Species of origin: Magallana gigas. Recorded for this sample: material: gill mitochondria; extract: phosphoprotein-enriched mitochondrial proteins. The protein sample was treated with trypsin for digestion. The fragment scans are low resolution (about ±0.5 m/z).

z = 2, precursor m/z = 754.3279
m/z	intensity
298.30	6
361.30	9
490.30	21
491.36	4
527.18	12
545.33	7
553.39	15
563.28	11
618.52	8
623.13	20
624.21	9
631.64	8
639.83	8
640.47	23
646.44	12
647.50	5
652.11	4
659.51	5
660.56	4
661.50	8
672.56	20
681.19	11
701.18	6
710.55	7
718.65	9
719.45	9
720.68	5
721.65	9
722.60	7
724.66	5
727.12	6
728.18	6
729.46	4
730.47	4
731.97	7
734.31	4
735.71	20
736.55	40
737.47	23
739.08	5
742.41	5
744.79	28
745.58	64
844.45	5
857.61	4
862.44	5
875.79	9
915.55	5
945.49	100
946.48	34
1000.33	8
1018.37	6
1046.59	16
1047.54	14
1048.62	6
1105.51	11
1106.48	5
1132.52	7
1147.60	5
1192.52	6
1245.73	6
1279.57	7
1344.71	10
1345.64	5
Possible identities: {"EVSSC(+57.02)PSDGVEWR": 0.99}
Mods: carbamidomethylation on C5
Precursor error: +0.2 ppm
Backbone bonds with an ion: 7 of 12
Matched peaks: 298.30: b3-H2O, 361.30: y2, 490.30: y3, 491.36: y3 iso1, 545.33: b5-H2O, 553.39: y9^2, 563.28: b5, 640.47: y11^2, 646.44: y5, 647.50: y5 iso1, 729.46: b7-H2O, 745.58: parent-H2O^2, 844.45: b8-H2O, 862.44: b8, 945.49: y8, 946.48: y8 iso1, 1018.37: b10, 1105.51: y9, 1106.48: y9 iso1, 1147.60: b11, 1192.52: y10, 1279.57: y11